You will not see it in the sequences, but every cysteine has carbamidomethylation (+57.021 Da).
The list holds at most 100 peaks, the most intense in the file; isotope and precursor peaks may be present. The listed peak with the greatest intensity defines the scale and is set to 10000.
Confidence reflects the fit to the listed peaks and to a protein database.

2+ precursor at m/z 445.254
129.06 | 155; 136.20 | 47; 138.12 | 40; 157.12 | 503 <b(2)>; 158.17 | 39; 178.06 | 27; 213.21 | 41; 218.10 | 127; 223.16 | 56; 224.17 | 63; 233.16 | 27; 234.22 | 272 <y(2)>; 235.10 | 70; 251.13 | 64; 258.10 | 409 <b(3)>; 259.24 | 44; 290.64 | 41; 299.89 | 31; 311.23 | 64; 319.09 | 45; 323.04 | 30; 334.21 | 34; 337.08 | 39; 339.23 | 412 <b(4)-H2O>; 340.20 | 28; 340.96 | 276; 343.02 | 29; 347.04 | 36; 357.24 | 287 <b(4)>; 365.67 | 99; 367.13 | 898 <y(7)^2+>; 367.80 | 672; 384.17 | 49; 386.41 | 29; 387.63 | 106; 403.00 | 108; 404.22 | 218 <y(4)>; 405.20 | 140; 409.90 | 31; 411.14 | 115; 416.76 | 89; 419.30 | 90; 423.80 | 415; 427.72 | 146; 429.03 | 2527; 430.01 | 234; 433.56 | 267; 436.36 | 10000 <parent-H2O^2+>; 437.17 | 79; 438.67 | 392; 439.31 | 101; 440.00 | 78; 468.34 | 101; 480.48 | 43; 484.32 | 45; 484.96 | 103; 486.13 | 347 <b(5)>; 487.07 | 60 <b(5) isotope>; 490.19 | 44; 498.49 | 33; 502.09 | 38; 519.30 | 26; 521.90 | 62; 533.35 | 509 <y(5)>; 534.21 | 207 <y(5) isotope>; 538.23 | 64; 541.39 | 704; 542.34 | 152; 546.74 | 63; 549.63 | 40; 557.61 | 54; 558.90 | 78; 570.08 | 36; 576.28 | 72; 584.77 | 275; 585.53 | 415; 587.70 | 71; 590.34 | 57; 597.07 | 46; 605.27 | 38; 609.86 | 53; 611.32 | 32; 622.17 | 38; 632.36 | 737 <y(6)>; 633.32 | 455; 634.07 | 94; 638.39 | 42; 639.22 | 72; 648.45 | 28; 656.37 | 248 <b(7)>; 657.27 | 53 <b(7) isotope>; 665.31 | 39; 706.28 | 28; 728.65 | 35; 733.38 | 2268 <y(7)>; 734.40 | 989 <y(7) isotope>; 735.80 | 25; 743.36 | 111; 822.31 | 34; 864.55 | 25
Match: GVTVEGISK
Assignment confidence: almost certain, 99%
Alternative assignments: none in contention
PTMs: none
Elemental formula: C38H68N10O14
Calculated monoisotopic mass: 888.4916 Da
Share of listed intensity explained: 63%
Bonds covered: 5 of 8
Protein match: Acetyl-CoA acetyltransferase (B2M23_01195, A0AAC9QRC8)
Position in protein: 223-231
Measured neutral mass: 888.493 Da

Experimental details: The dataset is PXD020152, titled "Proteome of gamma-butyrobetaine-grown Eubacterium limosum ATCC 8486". Origin (species): Eubacterium limosum. Sample details: strain: ATCC 8486; genome: CP019962.1; material: cells; treatment: gamma-butyrobetaine as growth substrate; dose: 50 mM; medium: defined anaerobic low salt medium. Peptides were produced with trypsin as the protease. The instrument used was Orbitrap Fusion. Fragment masses are of low resolution, good to about 0.5 m/z.